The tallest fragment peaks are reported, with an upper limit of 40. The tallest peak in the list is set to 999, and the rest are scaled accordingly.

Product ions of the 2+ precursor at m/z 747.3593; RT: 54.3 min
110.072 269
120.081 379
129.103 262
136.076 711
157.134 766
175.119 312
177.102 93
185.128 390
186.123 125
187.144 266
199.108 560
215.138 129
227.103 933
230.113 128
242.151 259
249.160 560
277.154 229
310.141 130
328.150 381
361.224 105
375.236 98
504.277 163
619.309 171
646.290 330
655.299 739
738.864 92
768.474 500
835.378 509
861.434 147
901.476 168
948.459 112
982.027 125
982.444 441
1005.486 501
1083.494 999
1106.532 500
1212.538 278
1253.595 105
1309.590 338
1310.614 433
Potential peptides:
1. ALPETFSEDELSR 0.99
Mods: none
Elemental formula: C64H100N16O25
Matched intensity: 58%
Bonds covered: 9 of 12
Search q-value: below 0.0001
Protein match: Permease (MXAN_1604, Q1DBW7)
Residues: 489-501
Protein's organism: Myxococcus xanthus
Precursor neutral mass: 1492.704 Da
Interpreted peaks:
110.072 269 ?
120.081 379 immonium F
129.103 262 ?
136.076 711 ?
157.134 766 a2
175.119 312 y1
177.102 93 ?
185.128 390 b2
186.123 125 ?
187.144 266 ?
199.108 560 PE-CO internal
215.138 129 ?
227.103 933 PE internal
230.113 128 ?
242.151 259 ?
249.160 560 ?
277.154 229 ?
310.141 130 PET-H2O internal
328.150 381 PET internal
361.224 105 ?
375.236 98 y3
504.277 163 y4
619.309 171 y5
646.290 330 y11-H2O++
655.299 739 y11++
738.864 92 ?
768.474 500 ?
835.378 509 y7
861.434 147 ?
901.476 168 ?
948.459 112 ?
982.027 125 ?
982.444 441 y8
1005.486 501 ?
1083.494 999 y9
1106.532 500 ?
1212.538 278 y10
1253.595 105 ?
1309.590 338 y11
1310.614 433 ?
Probable second peptide in the scan: ALGFTGSDEEVITR, charge 2, m/z 747.88; its peaks: b3 at 242.151; y7 at 861.434; y8 at 948.459; y9 at 1005.486; y10 at 1106.532; y11 at 1253.595; y12 at 1310.614

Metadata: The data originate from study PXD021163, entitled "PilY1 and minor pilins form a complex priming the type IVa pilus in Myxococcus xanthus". organism=Myxococcus xanthus DK 1622. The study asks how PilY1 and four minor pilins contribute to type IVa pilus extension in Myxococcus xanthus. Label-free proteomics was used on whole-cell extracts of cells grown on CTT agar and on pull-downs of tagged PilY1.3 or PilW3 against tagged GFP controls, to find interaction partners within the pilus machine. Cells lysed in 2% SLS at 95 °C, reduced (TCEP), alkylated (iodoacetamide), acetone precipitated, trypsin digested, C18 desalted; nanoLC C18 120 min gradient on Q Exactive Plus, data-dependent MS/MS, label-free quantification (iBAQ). Sample details: strain: DK1622 derivative. Protease for the digest: trypsin.